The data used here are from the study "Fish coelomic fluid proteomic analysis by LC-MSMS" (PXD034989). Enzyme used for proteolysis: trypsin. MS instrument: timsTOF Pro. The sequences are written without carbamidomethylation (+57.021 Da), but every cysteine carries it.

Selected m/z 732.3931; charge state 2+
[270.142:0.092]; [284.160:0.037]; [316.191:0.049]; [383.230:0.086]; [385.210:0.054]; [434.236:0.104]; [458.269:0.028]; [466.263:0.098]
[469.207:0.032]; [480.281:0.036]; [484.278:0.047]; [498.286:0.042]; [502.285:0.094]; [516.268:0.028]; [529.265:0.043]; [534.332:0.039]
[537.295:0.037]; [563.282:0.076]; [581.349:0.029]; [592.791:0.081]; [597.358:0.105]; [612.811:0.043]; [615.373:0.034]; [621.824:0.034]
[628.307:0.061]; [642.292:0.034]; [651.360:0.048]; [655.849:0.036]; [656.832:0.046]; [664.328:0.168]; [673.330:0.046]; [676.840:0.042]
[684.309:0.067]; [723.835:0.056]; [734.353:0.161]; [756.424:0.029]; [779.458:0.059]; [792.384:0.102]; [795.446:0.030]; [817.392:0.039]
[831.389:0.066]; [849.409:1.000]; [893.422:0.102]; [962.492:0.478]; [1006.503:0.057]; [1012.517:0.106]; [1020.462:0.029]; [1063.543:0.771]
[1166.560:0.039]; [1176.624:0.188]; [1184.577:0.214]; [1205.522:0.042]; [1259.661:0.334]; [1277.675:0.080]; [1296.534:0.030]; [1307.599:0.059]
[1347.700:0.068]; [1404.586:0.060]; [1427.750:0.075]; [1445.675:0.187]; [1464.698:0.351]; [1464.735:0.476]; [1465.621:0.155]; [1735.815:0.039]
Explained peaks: 434.236 = y3 +WTK, 563.282 = y4 +E, 664.328 = y5 +T, 792.384 = y6 +Q, 849.409 = y7 +G, 962.492 = y8 +I, 1063.543 = y9 +T, 1176.624 = y10 +L, 1277.675 = y11 +T, 502.285 = b5, 615.373 = b6 +I, 831.389 = y7-H2O, 1259.661 = y11-H2O, 270.142 = b3-H2O, 383.230 = b4-H2O, 484.278 = b5-H2O, 597.358 = b6-H2O, 1012.517 = b10-H2O
Proposed peptide: VSTLTIGQTEWTK
Posterior probability: 99%
Modified residues: none | Chemical formula: C65H106N16O22 | Explained intensity: 53% | Bonds covered: 9 of 12 | From protein: Immunglobulin tau-5 heavy chain constant region (D3WHV5) | Residues: 264-276 | Observed mass: 1462.772 Da | Residues whose order the peaks leave open: V1-S2, W11-K13